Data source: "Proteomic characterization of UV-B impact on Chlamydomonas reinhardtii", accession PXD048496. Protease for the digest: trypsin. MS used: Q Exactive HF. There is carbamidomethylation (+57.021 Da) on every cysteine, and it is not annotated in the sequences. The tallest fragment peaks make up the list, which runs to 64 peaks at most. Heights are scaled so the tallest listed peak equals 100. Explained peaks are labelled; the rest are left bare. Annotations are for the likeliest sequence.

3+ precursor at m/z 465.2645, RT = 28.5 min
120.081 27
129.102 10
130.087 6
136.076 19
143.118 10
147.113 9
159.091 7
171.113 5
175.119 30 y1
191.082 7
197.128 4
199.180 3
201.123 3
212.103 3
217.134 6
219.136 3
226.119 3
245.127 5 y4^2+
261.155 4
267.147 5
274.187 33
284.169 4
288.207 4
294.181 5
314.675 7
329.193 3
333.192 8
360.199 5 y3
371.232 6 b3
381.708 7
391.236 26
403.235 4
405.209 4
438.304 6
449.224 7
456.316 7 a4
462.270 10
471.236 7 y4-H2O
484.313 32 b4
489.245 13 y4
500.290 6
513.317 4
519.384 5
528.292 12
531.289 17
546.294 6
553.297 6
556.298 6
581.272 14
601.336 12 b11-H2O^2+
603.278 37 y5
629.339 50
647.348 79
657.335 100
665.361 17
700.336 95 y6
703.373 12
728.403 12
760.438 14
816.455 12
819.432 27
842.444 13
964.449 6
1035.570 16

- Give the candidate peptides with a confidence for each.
  KIEIPLPNENAR
Match confidence: very strong

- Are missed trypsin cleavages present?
  Missed sites: 1, after K1.